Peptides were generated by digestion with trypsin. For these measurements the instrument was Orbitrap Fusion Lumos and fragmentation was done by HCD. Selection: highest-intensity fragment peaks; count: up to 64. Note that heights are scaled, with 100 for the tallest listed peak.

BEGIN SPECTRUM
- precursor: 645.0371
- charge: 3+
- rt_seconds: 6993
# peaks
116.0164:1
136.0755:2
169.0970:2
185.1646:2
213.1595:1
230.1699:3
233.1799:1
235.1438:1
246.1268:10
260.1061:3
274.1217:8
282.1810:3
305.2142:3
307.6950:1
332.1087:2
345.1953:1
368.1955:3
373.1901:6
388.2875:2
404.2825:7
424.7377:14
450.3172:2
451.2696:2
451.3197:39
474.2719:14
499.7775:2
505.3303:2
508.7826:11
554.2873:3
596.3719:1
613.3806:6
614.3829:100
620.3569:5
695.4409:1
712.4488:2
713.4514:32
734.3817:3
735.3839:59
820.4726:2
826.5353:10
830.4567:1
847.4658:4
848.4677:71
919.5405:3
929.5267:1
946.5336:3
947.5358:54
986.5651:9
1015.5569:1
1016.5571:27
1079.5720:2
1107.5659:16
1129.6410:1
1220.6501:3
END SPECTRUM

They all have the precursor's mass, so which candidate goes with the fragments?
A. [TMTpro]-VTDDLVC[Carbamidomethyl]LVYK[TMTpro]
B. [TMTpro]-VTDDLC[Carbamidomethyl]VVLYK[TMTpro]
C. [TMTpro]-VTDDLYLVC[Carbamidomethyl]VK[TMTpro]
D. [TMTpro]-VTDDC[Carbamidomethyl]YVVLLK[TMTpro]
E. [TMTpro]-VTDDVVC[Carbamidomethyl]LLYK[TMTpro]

[TMTpro]-VTDDLVC[Carbamidomethyl]LVYK[TMTpro], candidate A.

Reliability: confident
Matched peaks:
* 451.32 = y1 +K[TMTpro]
* 614.38 = y2 +Y
* 307.70 = y2++
* 713.45 = y3 +V
* 826.54 = y4 +L
* 986.57 = y5 +C[Carbamidomethyl]
* 404.28 = b1 +[TMTpro]-V
* 505.33 = b2 +T
* 620.36 = b3 +D
* 735.38 = b4 +D
* 848.47 = b5 +L
* 947.54 = b6 +V
* 1107.57 = b7 +C[Carbamidomethyl]
* 1220.65 = b8 +L
* 596.37 = y2-H2O
* 695.44 = y3-H2O
* 830.46 = b5-H2O
* 929.53 = b6-H2O
* 820.47 = a5
* 919.54 = a6
* 1079.57 = a7
* 185.16 = int. LV-CO
* 213.16 = int. LV
* 246.13 = int. C[Carbamidomethyl]L-CO
* 260.11 = int. VC[Carbamidomethyl]
* 274.12 = int. C[Carbamidomethyl]L
* 332.11 = int. TDD
* 373.19 = int. LVC[Carbamidomethyl]
* 136.08 = immonium Y
* 305.21 = cleaved tag